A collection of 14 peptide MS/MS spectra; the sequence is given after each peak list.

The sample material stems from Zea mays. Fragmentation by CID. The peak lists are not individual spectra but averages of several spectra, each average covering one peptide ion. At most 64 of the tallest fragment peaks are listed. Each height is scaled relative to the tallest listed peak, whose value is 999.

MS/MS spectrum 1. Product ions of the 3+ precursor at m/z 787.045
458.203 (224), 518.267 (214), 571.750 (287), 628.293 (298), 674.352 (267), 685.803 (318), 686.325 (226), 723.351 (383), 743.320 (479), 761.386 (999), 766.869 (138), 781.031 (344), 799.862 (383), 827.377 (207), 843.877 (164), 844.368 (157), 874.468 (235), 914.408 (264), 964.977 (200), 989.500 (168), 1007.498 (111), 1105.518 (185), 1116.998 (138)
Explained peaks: 518.267 = y4, 571.750 = b10^2+, 628.293 = b11^2+, 674.352 = y6, 685.803 = b12^2+, 723.351 = y13^2+, 743.320 = b13^2+, 761.386 = y7, 766.869 = y14^2+, 781.031 = precursor-H2O^3+, 799.862 = b14^2+, 827.377 = b7, 874.468 = y8, 914.408 = b8, 989.500 = y9
Matches:
  KGPFMEHSPMLDDISGVANWK (high)

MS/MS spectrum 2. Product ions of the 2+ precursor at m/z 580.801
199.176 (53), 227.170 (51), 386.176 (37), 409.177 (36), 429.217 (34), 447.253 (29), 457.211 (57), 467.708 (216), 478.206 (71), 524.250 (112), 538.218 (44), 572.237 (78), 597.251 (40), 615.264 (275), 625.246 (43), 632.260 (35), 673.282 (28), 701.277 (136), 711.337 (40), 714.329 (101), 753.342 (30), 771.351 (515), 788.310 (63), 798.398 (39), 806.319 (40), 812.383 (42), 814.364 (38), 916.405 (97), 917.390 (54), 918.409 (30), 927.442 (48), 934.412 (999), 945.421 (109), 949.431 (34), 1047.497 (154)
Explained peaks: 199.176 = a2, 227.170 = b2, 386.176 = y7^2+, 409.177 = int GVHD, 447.253 = b4, 457.211 = int YGVH, 467.708 = y8^2+, 478.206 = y4, 524.250 = y9^2+, 597.251 = y5-H2O, 615.264 = y5, 714.329 = y6, 753.342 = y7-H2O, 771.351 = y7, 798.398 = b7, 916.405 = y8-H2O, 917.390 = y8-NH3, 918.409 = y8-NH3 iso1, 927.442 = b8, 934.412 = y8, 1047.497 = y9
Matches:
  IIYGVHDESK (very high)

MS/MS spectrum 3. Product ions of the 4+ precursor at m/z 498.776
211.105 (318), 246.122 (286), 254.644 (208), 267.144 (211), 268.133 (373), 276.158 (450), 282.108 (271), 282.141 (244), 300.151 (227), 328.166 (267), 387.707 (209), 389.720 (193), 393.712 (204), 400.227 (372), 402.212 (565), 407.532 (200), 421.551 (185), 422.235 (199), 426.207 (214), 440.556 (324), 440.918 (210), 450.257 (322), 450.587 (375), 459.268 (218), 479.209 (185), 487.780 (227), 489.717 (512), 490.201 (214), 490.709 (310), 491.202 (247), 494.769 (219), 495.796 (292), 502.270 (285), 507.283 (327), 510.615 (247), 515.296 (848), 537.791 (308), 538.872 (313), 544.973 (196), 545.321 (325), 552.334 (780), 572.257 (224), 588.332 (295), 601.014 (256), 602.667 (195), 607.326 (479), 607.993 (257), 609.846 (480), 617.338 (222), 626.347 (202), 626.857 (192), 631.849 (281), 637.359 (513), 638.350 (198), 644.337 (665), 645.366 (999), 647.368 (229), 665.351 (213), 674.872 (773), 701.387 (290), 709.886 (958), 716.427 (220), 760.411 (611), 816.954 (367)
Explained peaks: 402.212 = b3, 450.257 = y13^3+, 450.587 = y13^3+ iso1, 515.296 = b4, 588.332 = y6, 617.338 = y12-H2O^2+, 626.347 = y12^2+, 626.857 = y12^2+ iso1, 644.337 = b5, 674.872 = y13^2+, 716.427 = y7
Matches:
  KLC[Carbamidomethyl]LEPTSFTVKAEGIAK (high)

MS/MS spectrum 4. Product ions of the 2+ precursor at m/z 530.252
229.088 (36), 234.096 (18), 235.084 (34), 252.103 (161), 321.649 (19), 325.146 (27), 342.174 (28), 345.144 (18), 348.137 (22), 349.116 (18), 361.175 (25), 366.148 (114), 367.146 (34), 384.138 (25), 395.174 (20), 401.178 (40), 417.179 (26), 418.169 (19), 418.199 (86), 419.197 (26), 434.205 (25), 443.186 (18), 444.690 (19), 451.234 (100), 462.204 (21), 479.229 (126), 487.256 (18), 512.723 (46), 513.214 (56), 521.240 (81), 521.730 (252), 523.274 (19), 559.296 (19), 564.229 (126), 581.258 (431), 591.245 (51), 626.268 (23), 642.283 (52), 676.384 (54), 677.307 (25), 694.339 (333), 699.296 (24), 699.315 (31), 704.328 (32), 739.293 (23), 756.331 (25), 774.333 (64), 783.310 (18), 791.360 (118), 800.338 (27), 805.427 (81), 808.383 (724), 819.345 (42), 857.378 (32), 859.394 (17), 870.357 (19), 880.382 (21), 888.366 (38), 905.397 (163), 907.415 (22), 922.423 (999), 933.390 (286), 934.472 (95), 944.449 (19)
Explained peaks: 229.088 = int NN, 234.096 = b2-H2O, 235.084 = b2-NH3, 252.103 = b2, 321.649 = b5^2+, 342.174 = int NNI, 348.137 = b3-H2O, 349.116 = b3-NH3, 361.175 = y3, 366.148 = b3, 367.146 = b3 iso1, 401.178 = y4-NH3, 418.199 = y4, 419.197 = y4 iso1, 443.186 = b8^2+, 451.234 = a4, 462.204 = b4-NH3, 479.229 = b4, 521.240 = precursor-H2O^2+, 521.730 = precursor-NH3^2+, 564.229 = y5-NH3, 581.258 = y5, 642.283 = b5, 677.307 = y6-NH3, 694.339 = y6, 699.315 = b6, 739.293 = b7-NH3, 756.331 = b7, 791.360 = y7-NH3, 808.383 = y7, 905.397 = y8-NH3, 922.423 = y8
Matches:
  HNNIYGGER (very high)

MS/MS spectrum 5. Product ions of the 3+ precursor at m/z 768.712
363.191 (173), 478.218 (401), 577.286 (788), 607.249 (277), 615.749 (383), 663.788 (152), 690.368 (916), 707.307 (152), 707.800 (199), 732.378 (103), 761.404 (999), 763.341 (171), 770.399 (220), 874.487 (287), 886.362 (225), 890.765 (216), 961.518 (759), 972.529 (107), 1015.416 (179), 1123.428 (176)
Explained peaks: 363.191 = y3, 478.218 = y4, 577.286 = y5, 690.368 = y6, 761.404 = y7, 874.487 = y8, 886.362 = b8, 961.518 = y9, 1015.416 = b9
Matches:
  LEEDGDNIENTLSLALVDTSR (high)

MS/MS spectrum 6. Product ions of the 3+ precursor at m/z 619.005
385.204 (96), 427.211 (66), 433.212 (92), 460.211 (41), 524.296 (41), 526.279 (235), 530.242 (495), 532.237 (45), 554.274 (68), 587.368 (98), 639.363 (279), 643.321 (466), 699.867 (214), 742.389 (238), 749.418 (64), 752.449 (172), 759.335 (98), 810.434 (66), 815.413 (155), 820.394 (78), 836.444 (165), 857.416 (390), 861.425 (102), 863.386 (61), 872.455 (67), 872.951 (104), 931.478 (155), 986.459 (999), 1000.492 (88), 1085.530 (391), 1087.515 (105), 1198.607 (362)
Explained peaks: 530.242 = y4, 639.363 = b6-H2O, 643.321 = y5, 699.867 = y12^2+, 742.389 = y6, 752.449 = b7-H2O, 857.416 = y7, 986.459 = y8, 1085.530 = y9, 1198.607 = y10
Matches:
  ILTETVLVEDVISMHR (very high)

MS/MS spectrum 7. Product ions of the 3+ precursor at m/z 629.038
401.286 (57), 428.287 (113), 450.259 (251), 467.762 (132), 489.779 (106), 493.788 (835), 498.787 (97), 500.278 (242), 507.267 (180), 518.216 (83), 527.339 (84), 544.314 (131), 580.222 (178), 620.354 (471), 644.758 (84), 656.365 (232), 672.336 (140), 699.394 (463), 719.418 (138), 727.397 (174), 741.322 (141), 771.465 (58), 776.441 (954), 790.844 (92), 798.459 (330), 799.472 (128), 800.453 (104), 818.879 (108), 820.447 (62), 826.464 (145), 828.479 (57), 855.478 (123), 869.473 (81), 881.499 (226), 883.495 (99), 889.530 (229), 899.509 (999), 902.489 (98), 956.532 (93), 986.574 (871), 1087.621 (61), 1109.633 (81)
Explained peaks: 428.287 = b4, 450.259 = b9^2+, 489.779 = b10-H2O^2+, 493.788 = y10^2+, 498.787 = b10^2+, 507.267 = y5, 527.339 = b5, 544.314 = y11^2+, 620.354 = y6, 699.394 = b7, 719.418 = y7, 776.441 = y8, 798.459 = b8, 799.472 = b8 iso1, 820.447 = y17-H2O^2+, 826.464 = b17^2+, 881.499 = b9-H2O, 889.530 = y9, 899.509 = b9, 986.574 = y10, 1087.621 = y11, 1109.633 = b11
Matches:
  KVTVVGDVTPLGVLSSVSK (very high)

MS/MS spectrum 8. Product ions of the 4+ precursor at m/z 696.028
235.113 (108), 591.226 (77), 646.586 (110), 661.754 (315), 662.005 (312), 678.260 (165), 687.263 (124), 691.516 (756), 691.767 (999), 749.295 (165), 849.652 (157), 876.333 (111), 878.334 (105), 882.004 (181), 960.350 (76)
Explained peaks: 235.113 = b2, 591.226 = y6, 661.754 = y25^4+, 662.005 = y25^4+ iso1, 678.260 = y7, 691.516 = precursor-H2O^4+, 691.767 = precursor-NH3^4+, 749.295 = y8, 849.652 = y24^3+, 878.334 = y9, 882.004 = y25^3+, 960.350 = b8
Matches:
  HPWDGHDDHSHGHGHGHEASSSSSSH (high)

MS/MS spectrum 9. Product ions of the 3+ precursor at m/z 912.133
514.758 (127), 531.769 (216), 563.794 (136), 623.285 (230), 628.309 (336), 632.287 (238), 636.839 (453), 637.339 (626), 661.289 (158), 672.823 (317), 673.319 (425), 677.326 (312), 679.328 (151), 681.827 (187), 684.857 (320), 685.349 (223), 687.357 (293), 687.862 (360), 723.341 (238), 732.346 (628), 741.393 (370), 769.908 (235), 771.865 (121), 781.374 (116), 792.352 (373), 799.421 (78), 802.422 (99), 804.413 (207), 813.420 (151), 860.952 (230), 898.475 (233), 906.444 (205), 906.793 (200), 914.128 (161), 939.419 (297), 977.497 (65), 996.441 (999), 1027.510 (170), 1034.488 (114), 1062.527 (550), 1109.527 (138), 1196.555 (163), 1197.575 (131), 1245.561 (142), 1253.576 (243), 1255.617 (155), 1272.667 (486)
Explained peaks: 563.794 = b10^2+, 628.309 = b11^2+, 637.339 = b5-H2O, 677.326 = y6, 684.857 = b12^2+, 685.349 = b12^2+ iso1, 741.393 = b13^2+, 769.908 = b14^2+, 792.352 = y7, 804.413 = b15-H2O^2+, 813.420 = b15^2+, 860.952 = b16-H2O^2+, 898.475 = b17^2+, 906.444 = precursor-NH3^3+, 906.793 = precursor-NH3^3+ iso1, 939.419 = y8, 996.441 = y9, 1027.510 = b9, 1109.527 = y10, 1196.555 = y11, 1197.575 = y11 iso1, 1253.576 = y12, 1255.617 = b11
Matches:
  IHLQYTAEAVELLGSLGFDPNYGAR (high)

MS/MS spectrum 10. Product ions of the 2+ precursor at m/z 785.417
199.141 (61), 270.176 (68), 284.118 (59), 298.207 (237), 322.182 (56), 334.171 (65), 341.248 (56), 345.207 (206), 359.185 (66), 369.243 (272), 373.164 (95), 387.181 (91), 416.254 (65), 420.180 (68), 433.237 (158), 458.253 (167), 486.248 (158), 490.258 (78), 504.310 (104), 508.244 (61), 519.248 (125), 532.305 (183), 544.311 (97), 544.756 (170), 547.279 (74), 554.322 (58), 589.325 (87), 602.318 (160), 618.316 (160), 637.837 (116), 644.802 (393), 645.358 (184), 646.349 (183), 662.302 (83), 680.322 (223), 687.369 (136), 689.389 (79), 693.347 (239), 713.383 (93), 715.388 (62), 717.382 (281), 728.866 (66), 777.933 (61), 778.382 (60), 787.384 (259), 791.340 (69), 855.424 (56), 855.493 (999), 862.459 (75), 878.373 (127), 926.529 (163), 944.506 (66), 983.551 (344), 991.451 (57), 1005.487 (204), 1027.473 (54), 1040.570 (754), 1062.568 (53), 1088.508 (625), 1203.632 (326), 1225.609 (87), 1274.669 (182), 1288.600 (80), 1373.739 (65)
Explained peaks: 322.182 = b3, 345.207 = y3, 508.244 = b5, 693.347 = y13^2+, 715.388 = y7, 728.866 = y14^2+, 855.424 = b8, 862.459 = y8, 1027.473 = b10, 1062.568 = y10, 1225.609 = b12
Matches:
  LAHDASLFGDVVPTK (high)

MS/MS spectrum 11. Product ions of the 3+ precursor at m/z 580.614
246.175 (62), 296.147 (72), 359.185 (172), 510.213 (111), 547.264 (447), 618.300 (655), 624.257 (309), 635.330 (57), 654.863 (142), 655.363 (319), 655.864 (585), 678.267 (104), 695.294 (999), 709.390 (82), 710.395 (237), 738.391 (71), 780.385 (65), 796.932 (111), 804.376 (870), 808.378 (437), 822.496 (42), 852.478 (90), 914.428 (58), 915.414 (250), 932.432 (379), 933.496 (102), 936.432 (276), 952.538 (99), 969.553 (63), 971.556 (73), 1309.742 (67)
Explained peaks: 246.175 = y2, 296.147 = a2, 510.213 = b3, 547.264 = y5, 618.300 = y6, 624.257 = b4, 678.267 = b5-NH3, 695.294 = b5, 780.385 = a6, 804.376 = y7, 808.378 = b6, 914.428 = y8-H2O, 915.414 = y8-NH3, 932.432 = y8, 936.432 = b7
Matches:
  HWWNALQWAGEDVK (very high)

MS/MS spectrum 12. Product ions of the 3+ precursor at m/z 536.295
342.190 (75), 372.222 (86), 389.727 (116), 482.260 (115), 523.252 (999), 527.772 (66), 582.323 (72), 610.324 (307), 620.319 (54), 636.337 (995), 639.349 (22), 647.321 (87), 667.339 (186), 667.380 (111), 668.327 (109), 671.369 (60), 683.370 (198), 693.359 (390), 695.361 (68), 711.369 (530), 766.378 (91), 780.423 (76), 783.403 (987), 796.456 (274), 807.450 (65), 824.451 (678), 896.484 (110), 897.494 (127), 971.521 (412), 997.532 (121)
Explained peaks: 482.260 = b4, 523.252 = y4, 582.323 = a6, 610.324 = b6, 636.337 = y5, 683.370 = a7, 693.359 = b7-H2O, 711.369 = b7, 766.378 = y6-NH3, 783.403 = y6, 796.456 = a8, 824.451 = b8, 896.484 = y7, 971.521 = b9, 997.532 = y8
Matches:
  IRPDGATLFLNAYR (high)

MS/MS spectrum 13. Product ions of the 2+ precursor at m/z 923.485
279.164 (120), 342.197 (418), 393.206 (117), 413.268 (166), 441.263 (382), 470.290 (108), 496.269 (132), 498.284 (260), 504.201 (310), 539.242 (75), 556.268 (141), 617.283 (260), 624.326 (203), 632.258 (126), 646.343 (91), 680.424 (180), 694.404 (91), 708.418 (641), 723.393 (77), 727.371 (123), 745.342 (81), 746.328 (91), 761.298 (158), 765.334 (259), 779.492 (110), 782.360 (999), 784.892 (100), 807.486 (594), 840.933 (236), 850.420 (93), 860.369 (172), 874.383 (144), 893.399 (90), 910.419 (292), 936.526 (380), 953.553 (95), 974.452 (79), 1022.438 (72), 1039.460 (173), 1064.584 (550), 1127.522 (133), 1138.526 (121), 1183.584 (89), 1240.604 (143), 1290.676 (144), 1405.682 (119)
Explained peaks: 279.164 = y2, 342.197 = b3, 393.206 = y3, 413.268 = a4, 441.263 = b4, 470.290 = a5, 498.284 = b5, 504.201 = int PEYN, 539.242 = y4-NH3, 556.268 = y4, 617.283 = int PEYNL, 680.424 = a7, 708.418 = b7, 765.334 = y6-NH3, 779.492 = a8, 782.360 = y6, 807.486 = b8, 893.399 = y7-NH3, 910.419 = y7, 936.526 = b9, 1022.438 = y8-NH3, 1039.460 = y8, 1064.584 = b10, 1138.526 = y9, 1290.676 = b12, 1405.682 = y12
Matches:
  LDLVGPIVEQPEYNLF (very high)

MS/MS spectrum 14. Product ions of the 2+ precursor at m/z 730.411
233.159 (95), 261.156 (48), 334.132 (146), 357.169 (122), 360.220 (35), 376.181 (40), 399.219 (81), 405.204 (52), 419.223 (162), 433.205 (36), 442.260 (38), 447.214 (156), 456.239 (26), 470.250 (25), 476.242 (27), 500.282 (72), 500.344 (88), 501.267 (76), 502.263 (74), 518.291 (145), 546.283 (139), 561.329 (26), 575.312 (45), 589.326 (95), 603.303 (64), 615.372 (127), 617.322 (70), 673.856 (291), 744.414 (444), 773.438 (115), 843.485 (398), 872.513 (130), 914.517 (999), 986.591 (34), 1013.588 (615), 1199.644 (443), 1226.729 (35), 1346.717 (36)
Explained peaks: 233.159 = a2, 261.156 = b2, 334.132 = int FN[Deamidated]A, 357.169 = int N[Deamidated]AVA, 376.181 = b3, 399.219 = int VAVE, 419.223 = a4, 433.205 = int FN[Deamidated]AV, 447.214 = b4, 500.344 = y4, 518.291 = a5, 546.283 = b5, 589.326 = a6, 615.372 = y5, 617.322 = b6, 673.856 = y12^2+, 744.414 = y6, 843.485 = y7, 914.517 = y8, 1013.588 = y9, 1199.644 = y11, 1346.717 = y12
Matches:
  LFN[Deamidated]AVAVEDLIVR (very high)